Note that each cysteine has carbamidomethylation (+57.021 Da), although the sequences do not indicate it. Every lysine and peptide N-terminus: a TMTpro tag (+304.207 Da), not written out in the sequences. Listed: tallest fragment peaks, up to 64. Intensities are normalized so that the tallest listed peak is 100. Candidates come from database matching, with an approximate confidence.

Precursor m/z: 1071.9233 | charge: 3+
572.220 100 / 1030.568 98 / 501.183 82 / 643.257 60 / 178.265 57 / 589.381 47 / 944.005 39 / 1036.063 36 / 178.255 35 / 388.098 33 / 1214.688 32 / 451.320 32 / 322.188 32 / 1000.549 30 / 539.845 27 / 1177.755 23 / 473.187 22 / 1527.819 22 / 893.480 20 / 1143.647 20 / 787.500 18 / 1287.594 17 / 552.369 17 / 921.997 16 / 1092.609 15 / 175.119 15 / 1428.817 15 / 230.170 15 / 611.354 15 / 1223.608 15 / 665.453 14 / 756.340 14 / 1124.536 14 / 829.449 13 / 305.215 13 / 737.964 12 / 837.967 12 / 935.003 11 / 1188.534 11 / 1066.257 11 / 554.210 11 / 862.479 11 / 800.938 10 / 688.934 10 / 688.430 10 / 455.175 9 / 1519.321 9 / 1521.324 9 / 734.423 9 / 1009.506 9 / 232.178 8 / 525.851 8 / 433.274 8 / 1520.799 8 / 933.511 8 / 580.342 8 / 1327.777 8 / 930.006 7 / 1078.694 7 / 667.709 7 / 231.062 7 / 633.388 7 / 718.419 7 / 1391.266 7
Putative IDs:
  QTVNRGPGLGSTQGQTIALPAQGLIEFR [0.90]
Modifications: only the fixed ones; Formula: C134[13C]7H234N40[15N]2O43; Monoisotopic mass: 3212.7590 Da; Share of listed intensity explained: 37%; Protein match: Transcriptional activator protein Pur-alpha (Pura, P42669); Observed mass: 3212.748 Da; Order taken from the database: T2-V3, N4-S11, T12-Q13, G23-E26
Peak annotations:
175.119	y1
305.215	intact tag
322.188	y2
433.274	b1
580.342	int. PAQGLI
633.388	b3
734.423	y6
800.938	b13++
829.449	b14++
862.479	y7
893.480	b15++
921.997	y17++
933.511	y8
935.003	b16-H2O++
944.005	b16++
1000.549	b17++
1030.568	y9
1036.063	b18++
1066.257	prec-NH3+++
1092.609	b19++
1143.647	y10
1214.688	y11
1327.777	y12
1391.266	y27++
1428.817	y13

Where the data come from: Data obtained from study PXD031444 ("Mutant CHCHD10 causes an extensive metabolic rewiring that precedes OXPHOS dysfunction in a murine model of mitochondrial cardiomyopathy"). Sample origin: Mus musculus. Recorded for this sample: material: heart. The protease used was trypsin. Fragmentation: HCD; instrument: Orbitrap Fusion Lumos.